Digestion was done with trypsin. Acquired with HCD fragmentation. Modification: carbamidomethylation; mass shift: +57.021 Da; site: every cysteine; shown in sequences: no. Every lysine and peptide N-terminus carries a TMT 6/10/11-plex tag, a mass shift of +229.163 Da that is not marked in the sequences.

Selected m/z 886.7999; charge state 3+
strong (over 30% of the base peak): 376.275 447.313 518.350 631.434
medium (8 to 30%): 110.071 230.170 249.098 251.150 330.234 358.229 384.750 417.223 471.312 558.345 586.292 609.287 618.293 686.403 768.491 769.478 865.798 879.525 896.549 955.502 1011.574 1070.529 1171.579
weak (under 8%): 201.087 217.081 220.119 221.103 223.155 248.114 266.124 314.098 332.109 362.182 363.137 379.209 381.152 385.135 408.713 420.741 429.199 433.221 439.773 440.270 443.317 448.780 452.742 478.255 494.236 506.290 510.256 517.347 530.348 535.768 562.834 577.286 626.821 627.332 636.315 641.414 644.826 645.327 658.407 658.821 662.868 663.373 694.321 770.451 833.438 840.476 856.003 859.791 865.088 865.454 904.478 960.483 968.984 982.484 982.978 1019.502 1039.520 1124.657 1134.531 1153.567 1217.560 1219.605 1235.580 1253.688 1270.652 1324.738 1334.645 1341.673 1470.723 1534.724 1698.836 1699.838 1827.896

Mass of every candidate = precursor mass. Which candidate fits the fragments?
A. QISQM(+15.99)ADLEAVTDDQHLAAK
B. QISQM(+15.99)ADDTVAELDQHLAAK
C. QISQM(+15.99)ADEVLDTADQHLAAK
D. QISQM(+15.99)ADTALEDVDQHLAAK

Final answer: B, QISQM(+15.99)ADDTVAELDQHLAAK. Matches (b and y ions) = 17 for A, 25 for B, 17 for C and 17 for D.

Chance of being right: 0.99
Peak identities: {"518.35": "y3", "631.43": "y4", "447.31": "y2", "376.28": "y1", "358.23": "b1", "230.17": "intact tag", "471.31": "b2", "768.49": "y5", "686.40": "b4", "110.07": "immonium H", "384.75": "y5^2", "558.35": "b3", "1011.57": "y7", "879.53": "y6-17", "1070.53": "b8-64", "330.23": "a1", "251.15": "int HL", "955.50": "b7-64", "896.55": "y6", "1171.58": "b9-64", "833.44": "b5", "1324.74": "y10", "440.27": "y6-17^2", "904.48": "b6", "223.16": "int HL-28", "1235.58": "b9", "201.09": "int AE", "658.41": "a4", "1124.66": "y8", "1270.65": "b10-64", "1134.53": "b8", "443.32": "a2", "1470.72": "b12-64", "381.15": "int DQH", "1019.50": "b7", "840.48": "b6-64", "314.10": "int DDT-18", "1699.84": "b14-64 isotope", "1217.56": "b9-18", "266.12": "int QH", "1334.65": "b10", "562.83": "y8^2", "494.24": "int LDQH", "663.37": "y10^2 isotope", "1698.84": "b14-64", "506.29": "y7^2", "662.87": "y10^2", "1534.72": "b12", "332.11": "int DDT", "429.20": "int AELD", "217.08": "int DT", "530.35": "a3", "448.78": "y6^2", "379.21": "int QHL"}